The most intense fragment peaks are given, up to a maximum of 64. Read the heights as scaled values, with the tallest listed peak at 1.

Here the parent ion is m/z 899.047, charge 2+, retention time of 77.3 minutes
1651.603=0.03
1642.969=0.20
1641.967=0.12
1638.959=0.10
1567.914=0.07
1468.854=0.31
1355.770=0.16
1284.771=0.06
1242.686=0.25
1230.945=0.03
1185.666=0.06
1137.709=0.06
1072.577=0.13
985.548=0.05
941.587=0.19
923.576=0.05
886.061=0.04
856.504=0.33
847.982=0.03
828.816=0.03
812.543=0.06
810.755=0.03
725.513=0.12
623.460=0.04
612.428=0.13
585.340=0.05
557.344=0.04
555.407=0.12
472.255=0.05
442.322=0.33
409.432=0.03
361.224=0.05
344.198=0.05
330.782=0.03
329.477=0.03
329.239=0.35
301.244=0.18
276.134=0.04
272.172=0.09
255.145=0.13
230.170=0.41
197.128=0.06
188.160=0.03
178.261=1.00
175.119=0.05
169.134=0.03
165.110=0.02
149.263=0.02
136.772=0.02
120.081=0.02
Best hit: (tmt)-VLLGLSEPVFQLPR (99%)
Intensity explained: 67%
Annotated peaks: 175.119 -> y1; 272.172 -> y2; 856.504 -> y7; 985.548 -> y8; 1072.577 -> y9; 1185.666 -> y10; 1242.686 -> y11; 1355.770 -> y12; 1468.854 -> y13; 329.239 -> b1; 442.322 -> b2; 555.407 -> b3; 612.428 -> b4; 725.513 -> b5; 812.543 -> b6; 941.587 -> b7; 1137.709 -> b9; 1284.771 -> b10; 255.145 -> y2-NH3; 923.576 -> b7-H2O; 301.244 -> a1; 169.134 -> int. PV-CO; 197.128 -> int. PV; 276.134 -> int. FQ; 344.198 -> int. PVF; 472.255 -> int. PVFQ; 585.340 -> int. PVFQL; 120.081 -> imm(F); 230.170 -> cleaved tag

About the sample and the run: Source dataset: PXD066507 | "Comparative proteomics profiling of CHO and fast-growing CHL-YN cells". Sampled organism(s): Cricetulus griseus. Proteolytic enzyme: trypsin. Acquisition details: instrument Orbitrap Fusion Lumos, fragmentation HCD.